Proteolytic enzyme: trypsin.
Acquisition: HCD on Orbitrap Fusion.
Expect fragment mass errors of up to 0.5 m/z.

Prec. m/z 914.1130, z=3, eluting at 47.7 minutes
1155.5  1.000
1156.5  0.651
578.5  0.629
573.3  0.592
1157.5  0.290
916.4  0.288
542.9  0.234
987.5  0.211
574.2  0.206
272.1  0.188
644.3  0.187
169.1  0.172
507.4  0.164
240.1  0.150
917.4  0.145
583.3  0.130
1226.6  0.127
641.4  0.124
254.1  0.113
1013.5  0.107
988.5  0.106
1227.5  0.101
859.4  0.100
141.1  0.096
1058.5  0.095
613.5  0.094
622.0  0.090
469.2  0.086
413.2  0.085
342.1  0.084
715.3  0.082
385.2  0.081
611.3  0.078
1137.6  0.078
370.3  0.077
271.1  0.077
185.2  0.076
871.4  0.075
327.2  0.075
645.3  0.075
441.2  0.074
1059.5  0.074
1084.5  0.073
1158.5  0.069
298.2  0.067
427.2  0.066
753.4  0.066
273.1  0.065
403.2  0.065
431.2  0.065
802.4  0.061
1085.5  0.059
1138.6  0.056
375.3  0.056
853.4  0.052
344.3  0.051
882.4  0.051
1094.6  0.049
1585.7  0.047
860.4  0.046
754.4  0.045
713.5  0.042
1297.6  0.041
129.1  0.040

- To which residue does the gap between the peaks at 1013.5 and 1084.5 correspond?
  The step is 71.0; alanine (A) has residue mass 71.0 and matches it.

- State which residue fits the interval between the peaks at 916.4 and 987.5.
  Peak-to-peak difference 71.1; matches alanine (A), residue mass 71.0.

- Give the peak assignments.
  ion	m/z
y13 or b14	1155.5
y13^2 or b14^2	578.5
y5	573.3
y10	916.4
b13^2	542.9
y11	987.5
y5 13C	574.2
b3	272.1
y6 or b7	644.3
b12^2	507.4
y10 13C	917.4
y14	1226.6
b16-18^2	641.4
b3-18	254.1
b12	1013.5
y11 13C	988.5
y14 13C	1227.5
y9	859.4
y12	1058.5
b15^2	622.0
y7	715.3
b4-18	385.2
b2	185.2
b10	871.4
y12 13C	1059.5
b13	1084.5
b4	403.2
y8	802.4
b13 13C	1085.5
a4	375.3
b10-18	853.4
y9 13C	860.4
b18-18^2	713.5
y1-18	129.1

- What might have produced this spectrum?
  LASMPSGGAVAAAASGGSAAPAAGGSAAPAEEK (confidence 99%)

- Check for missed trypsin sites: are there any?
  It has none.